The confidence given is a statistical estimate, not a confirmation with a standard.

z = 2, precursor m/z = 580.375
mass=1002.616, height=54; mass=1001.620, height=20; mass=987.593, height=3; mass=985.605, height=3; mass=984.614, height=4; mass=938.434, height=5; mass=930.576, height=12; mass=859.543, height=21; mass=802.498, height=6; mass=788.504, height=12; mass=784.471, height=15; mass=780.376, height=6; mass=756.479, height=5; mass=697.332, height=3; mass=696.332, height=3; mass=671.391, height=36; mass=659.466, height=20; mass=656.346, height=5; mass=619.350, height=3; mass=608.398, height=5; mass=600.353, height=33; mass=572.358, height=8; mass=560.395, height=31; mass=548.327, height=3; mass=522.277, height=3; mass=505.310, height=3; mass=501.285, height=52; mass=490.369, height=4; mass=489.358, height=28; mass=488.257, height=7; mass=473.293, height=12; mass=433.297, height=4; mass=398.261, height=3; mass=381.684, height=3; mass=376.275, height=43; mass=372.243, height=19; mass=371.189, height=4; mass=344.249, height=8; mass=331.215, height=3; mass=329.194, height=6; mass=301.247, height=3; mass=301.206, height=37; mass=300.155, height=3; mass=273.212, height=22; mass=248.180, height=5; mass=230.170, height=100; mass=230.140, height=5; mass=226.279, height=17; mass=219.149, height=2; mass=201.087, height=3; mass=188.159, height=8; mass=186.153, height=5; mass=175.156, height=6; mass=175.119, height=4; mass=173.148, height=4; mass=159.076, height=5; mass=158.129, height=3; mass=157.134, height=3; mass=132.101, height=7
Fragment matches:
- y1 +K(tmt), 376.275
- y2 +L, 489.358
- y3 +A, 560.395
- y4 +V, 659.466
- y5 +E, 788.504
- y6 +A, 859.543
- b1 +(tmt)-A, 301.206
- b2 +A, 372.243
- b3 +E, 501.285
- b4 +V, 600.353
- b5 +A, 671.391
- b6 +L, 784.471
- a1, 273.212
- a2, 344.249
- a3, 473.293
- a4, 572.358
- a6, 756.479
- int. AE, 201.087
- int. AEV, 300.155
- int. AEVA, 371.189
- whole tag, 230.170
ID: (tmt)-AAEVALK(tmt)
ID confidence: near certain, 99%
Mods: a TMT 6/10/11-plex tag on the N-terminus and a TMT 6/10/11-plex tag on K7; Matched intensity: 67%; Cleavages seen: 6 of 6; Protein: RISC-loading complex subunit TARBP2 (TARBP2, Q15633); Position in protein: 87-93; Protein's organism: Homo sapiens; Order not shown by the fragments: none

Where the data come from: Sample organism: Homo sapiens. Recorded for this sample: strain: SaOS-2; material: osteosarcoma cells; tmt mix: MST4 overexpression and empty vector control, three replicates each. The enzyme used for digestion was trypsin. The mass spectrometer used was Orbitrap Fusion, with HCD as the fragmentation method.